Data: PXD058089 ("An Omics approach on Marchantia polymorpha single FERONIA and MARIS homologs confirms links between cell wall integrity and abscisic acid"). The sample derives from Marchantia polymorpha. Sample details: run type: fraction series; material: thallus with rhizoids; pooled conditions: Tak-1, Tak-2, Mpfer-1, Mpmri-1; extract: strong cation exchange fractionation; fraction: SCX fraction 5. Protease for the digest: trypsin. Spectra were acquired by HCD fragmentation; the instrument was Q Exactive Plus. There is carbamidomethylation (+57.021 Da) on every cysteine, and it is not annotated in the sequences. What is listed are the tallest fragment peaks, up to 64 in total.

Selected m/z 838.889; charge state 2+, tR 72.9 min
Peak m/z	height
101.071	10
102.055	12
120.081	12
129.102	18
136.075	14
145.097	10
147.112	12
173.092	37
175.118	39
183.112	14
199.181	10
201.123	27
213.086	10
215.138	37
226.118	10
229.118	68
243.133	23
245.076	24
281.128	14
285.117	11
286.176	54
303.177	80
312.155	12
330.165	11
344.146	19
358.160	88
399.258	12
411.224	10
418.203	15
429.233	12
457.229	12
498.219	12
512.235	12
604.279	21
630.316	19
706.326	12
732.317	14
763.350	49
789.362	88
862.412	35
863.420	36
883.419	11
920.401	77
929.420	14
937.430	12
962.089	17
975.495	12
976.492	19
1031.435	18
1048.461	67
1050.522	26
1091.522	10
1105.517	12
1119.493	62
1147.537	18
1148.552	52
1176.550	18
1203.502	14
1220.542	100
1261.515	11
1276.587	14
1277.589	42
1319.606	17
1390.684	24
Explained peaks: 101.071: imm Q | 102.055: imm E | 175.118: y1 | 201.123: a2 | 229.118: b2 | 245.076: DE internal | 303.177: y2 | 330.165: a3 | 344.146: DEV internal | 358.160: b3 | 418.203: y3 | 429.233: a4 | 457.229: b4 | 604.279: y4 | 789.362: y6 | 920.401: y7 | 1031.435: y8-NH3 | 1048.461: y8 | 1119.493: y9 | 1220.542: y10 | 1319.606: y11
Proposed peptide: LDEVTAQMGQWDQR (prob. 99%)
Modified residues: none
Molecular formula: C70H109N21O25S
Theoretical neutral mass: 1675.7624 Da
Intensity explained: 51%
Bonds covered: 11 of 13
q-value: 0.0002
Measured neutral mass: 1675.763 Da
Order taken from the database: L1-D2, G9-Q10
Apparently also in the isolation window: TAIIEGDIVGGTCVNR, charge 2, m/z 837.93; its peaks: 173.092: b2 | 286.176: b3 | 399.258: b4 | 706.326: y6 | 763.350: y7 | 862.412: y8 | 975.495: y9 | 1276.587: y12